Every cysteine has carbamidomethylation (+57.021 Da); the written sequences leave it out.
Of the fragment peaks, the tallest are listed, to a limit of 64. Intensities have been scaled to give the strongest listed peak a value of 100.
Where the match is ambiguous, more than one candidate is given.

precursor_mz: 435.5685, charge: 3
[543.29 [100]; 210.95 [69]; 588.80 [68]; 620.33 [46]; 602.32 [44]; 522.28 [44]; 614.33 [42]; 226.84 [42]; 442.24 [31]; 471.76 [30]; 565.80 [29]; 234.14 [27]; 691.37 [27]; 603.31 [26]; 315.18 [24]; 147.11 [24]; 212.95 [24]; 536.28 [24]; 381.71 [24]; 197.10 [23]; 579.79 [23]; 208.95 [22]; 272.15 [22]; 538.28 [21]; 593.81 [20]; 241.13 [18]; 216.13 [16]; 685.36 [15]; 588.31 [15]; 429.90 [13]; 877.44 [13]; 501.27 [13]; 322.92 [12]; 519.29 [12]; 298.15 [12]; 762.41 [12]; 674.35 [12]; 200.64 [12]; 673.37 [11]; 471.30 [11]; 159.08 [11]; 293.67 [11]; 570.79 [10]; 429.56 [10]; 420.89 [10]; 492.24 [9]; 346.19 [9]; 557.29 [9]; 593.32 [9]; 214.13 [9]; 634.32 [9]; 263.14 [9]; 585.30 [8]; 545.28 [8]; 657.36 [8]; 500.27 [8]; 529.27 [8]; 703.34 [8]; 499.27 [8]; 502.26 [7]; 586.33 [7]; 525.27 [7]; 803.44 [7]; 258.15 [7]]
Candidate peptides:
1. TGRIDAATRESK | 99%
Formula: C52H93N19O20
Calculated monoisotopic mass: 1303.6844 Da
Error: -0.6 ppm
Matched intensity: 60%
Bonds covered: 11 of 11
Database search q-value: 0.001
Source protein: Fibrinogen gamma chain (FGG, F6W2Y1)
Species: Equus caballus
Peak identities:
[543.29 [100] = b5; 210.95 [69] = unknown; 588.80 [68] = unknown; 620.33 [46] = y5; 602.32 [44] = y11^2+; 522.28 [44] = unknown; 614.33 [42] = b6; 226.84 [42] = unknown; 442.24 [31] = GRID internal; 471.76 [30] = b9^2+; 565.80 [29] = unknown; 234.14 [27] = y2; 691.37 [27] = y6; 603.31 [26] = y5-17; 315.18 [24] = b3; 147.11 [24] = y1; 212.95 [24] = unknown; 536.28 [24] = b10^2+; 381.71 [24] = y7^2+; 197.10 [23] = unknown; 579.79 [23] = b11^2+; 208.95 [22] = unknown; 272.15 [22] = b5^2+; 538.28 [21] = unknown; 593.81 [20] = y11-17^2+; 241.13 [18] = unknown; 216.13 [16] = y2-18; 685.36 [15] = b7; 588.31 [15] = unknown; 429.90 [13] = precursor-17^3+; 877.44 [13] = y8; 501.27 [13] = y4-18; 322.92 [12] = unknown; 519.29 [12] = y4; 298.15 [12] = b3-17; 762.41 [12] = y7; 674.35 [12] = y6-17; 200.64 [12] = unknown; 673.37 [11] = y6-18; 471.30 [11] = unknown; 159.08 [11] = b2; 293.67 [11] = unknown; 570.79 [10] = b11-18^2+; 429.56 [10] = precursor-18^3+; 420.89 [10] = unknown; 492.24 [9] = unknown; 346.19 [9] = y6^2+; 557.29 [9] = unknown; 593.32 [9] = y11-18^2+; 214.13 [9] = GR internal; 634.32 [9] = unknown; 263.14 [9] = b5-18^2+; 585.30 [8] = unknown; 545.28 [8] = unknown; 657.36 [8] = a7; 500.27 [8] = unknown; 529.27 [8] = unknown; 703.34 [8] = unknown; 499.27 [8] = unknown; 502.26 [7] = y4-17; 586.33 [7] = a6; 525.27 [7] = b5-18; 803.44 [7] = unknown; 258.15 [7] = TR internal]

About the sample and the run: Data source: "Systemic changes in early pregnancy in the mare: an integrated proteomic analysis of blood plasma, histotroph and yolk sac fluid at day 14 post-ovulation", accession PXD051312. Sample from Equus caballus. Sample details: health: non-pregnant; time: day 14 post-ovulation. Digestion enzyme: trypsin. Dissociation method: HCD.